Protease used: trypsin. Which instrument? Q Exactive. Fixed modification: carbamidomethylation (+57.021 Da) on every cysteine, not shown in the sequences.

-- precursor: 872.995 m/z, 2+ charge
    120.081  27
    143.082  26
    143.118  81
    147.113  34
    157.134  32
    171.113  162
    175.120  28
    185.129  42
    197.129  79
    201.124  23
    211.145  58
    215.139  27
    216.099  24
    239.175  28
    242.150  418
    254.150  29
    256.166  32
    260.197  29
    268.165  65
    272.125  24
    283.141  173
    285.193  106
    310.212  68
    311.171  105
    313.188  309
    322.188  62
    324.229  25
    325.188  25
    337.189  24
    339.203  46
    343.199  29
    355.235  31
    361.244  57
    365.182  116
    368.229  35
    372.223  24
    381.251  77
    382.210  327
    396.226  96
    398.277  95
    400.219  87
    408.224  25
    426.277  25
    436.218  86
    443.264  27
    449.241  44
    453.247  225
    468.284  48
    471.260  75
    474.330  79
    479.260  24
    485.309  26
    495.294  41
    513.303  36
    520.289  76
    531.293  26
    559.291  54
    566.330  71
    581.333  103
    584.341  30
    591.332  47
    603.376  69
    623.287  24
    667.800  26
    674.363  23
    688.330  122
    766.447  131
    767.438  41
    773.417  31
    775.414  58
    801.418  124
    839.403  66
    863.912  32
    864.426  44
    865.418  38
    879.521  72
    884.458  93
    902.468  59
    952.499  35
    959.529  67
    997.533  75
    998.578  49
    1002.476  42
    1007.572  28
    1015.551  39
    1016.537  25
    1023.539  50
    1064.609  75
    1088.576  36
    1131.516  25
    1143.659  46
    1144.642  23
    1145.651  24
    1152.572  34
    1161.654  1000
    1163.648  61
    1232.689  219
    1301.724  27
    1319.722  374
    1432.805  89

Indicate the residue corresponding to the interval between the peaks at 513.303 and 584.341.
The gap comes to 71.038. The residue that fits is alanine (A), residue mass 71.037.

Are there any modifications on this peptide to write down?
No, none to report.

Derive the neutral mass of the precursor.
Mass (neutral) 1743.975 Da, computed as (m/z − 1.00728) × 2.

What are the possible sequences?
{"GLAALSAPGQIYELTLK": "99%"}

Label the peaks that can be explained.
int AA 143.082 | a2 143.118 | y1 147.113 | int LA-CO 157.134 | b2 171.113 | int LA 185.129 | int LT-H2O 197.129 | int LS 201.124 | int LT 215.139 | b3 242.150 | int LAA 256.166 | y2 260.197 | int PGQ 283.141 | a4 285.193 | b4 313.188 | int AALS 343.199 | y3 361.244 | int PGQI 396.226 | a5 398.277 | b5 426.277 | y4 474.330 | a6 485.309 | b6-H2O 495.294 | b6 513.303 | int PGQIY 559.291 | b7-H2O 566.330 | y10++ 581.333 | b7 584.341 | y5 603.376 | int PGQIYE 688.330 | y7 879.521 | y8 1007.572 | y9 1064.609 | y10 1161.654 | y11 1232.689 | y12-H2O 1301.724 | y12 1319.722 | y13 1432.805